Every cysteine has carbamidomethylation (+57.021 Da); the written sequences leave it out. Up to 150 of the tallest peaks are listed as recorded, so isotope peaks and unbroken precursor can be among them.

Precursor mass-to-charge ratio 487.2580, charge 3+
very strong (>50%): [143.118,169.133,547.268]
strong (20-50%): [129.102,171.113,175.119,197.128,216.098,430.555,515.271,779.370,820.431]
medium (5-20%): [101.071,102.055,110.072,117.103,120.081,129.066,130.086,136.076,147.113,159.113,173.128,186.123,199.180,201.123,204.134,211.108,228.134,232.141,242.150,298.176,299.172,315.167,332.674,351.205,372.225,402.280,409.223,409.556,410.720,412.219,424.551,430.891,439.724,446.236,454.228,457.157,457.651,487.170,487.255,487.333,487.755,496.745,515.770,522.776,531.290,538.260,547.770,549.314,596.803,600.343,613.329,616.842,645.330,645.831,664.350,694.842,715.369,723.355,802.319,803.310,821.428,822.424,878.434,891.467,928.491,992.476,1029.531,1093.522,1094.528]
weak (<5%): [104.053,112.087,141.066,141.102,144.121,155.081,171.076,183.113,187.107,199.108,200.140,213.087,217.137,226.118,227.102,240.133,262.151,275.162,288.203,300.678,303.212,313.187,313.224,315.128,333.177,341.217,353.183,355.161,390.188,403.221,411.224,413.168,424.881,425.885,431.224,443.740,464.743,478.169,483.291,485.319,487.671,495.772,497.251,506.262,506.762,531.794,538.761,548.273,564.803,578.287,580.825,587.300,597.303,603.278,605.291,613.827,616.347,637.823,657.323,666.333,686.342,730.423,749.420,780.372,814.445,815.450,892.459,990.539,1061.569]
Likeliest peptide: GLPVTNVDDM(ox)VKR, probability 99%
Modified residues: oxidation on M10 | Chemical formula: C61H106N18O21S | Calculated mass: 1458.7501 Da | Error: +1.4 ppm | Intensity explained: 44% | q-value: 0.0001 | Precursor neutral mass: 1458.752 Da | Order not shown by the fragments: G1-L2
Peaks accounted for: 175.119 -> y1; 303.212 -> y2; 402.280 -> y3; 549.314 -> y4; 275.162 -> y4++; 664.350 -> y5; 332.674 -> y5++; 779.370 -> y6; 390.188 -> y6++; 878.434 -> y7; 439.724 -> y7++; 992.476 -> y8; 496.745 -> y8++; 1093.522 -> y9; 547.268 -> y9++; 596.803 -> y10++; 645.330 -> y11++; 430.555 -> y11+++; 171.113 -> b2; 485.319 -> y4-CH4SO; 600.343 -> y5-CH4SO; 300.678 -> y5-CH4SO++; 715.369 -> y6-CH4SO; 814.445 -> y7-CH4SO; 464.743 -> y8-CH4SO++; 1029.531 -> y9-CH4SO; 515.271 -> y9-CH4SO++; 538.260 -> y9-H2O++; 564.803 -> y10-CH4SO++; 613.329 -> y11-CH4SO++; 143.118 -> a2; 487.255 -> parent+++; 298.176 -> internal PVT; 315.167 -> internal VTN; 412.219 -> internal PVTN; 104.053 -> immonium M; 112.087 -> immonium R-NH3; 144.121 -> a2 M+1; 333.177 -> y5++ M+1; 430.891 -> y11+++ M+1; 431.224 -> y11+++ M+2; 497.251 -> y8++ M+1; 515.770 -> y9-CH4SO++ M+1; 538.761 -> y9-H2O++ M+1; 547.770 -> y9++ M+1; 548.273 -> y9++ M+2; 597.303 -> y10++ M+1; 613.827 -> y11-CH4SO++ M+1; 645.831 -> y11++ M+1; 780.372 -> y6 M+1; 815.450 -> y7-CH4SO M+1; 1094.528 -> y9 M+1

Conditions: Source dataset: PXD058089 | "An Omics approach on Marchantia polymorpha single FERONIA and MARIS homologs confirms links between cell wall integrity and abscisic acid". Source organism: Marchantia polymorpha. Sample conditions: run type: fraction series; material: thallus with rhizoids; pooled conditions: Tak-1, Tak-2, Mpfer-1, Mpmri-1; extract: strong cation exchange fractionation; fraction: SCX fraction 7. Peptides were produced with trypsin as the protease. These are HCD spectra acquired on Q Exactive Plus.